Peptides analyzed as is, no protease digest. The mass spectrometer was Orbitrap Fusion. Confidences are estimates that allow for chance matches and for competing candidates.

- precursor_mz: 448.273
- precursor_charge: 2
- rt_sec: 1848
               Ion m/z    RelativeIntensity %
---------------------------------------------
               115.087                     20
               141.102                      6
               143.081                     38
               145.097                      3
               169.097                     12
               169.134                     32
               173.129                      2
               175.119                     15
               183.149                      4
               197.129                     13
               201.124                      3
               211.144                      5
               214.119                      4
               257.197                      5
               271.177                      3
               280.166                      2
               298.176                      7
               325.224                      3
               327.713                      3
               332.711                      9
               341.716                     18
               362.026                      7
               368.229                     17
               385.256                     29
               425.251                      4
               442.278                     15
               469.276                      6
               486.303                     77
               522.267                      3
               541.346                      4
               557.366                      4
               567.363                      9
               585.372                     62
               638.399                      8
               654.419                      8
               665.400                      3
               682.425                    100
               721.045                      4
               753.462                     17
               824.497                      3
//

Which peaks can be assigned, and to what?
175.119 -> y1+ +R; 385.256 -> y3+ +PL; 486.303 -> y4+ +T; 585.372 -> y5+ +V; 682.425 -> y6+ +P; 341.716 -> y6++; 753.462 -> y7+ +A; 824.497 -> y8+ +A; 143.081 -> b2+ +AA; 214.119 -> b3+ +A; 271.177 -> y2-NH3+; 368.229 -> y3-NH3+; 469.276 -> y4-NH3+; 567.363 -> y5-H2O+; 665.400 -> y6-NH3+; 332.711 -> y6-H2O++; 115.087 -> a2+; 141.102 -> internal AP-CO; 169.097 -> internal AP; 169.134 -> internal PV-CO; 173.129 -> internal VT-CO; 183.149 -> internal PL-CO; 197.129 -> internal PV; 201.124 -> internal VT; 211.144 -> internal PL; 280.166 -> internal PVT-H2O; 298.176 -> internal PVT

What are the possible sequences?
AAAPVTPLR, 99%

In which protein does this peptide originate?
Forkhead box protein P4 (FOXP4, Q8IVH2), residues 415 to 423.

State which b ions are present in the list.
b2 and b3.

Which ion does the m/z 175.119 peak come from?
The peak at m/z 175.119 is the ion y1+, which here means the last residue (R), charge 1+.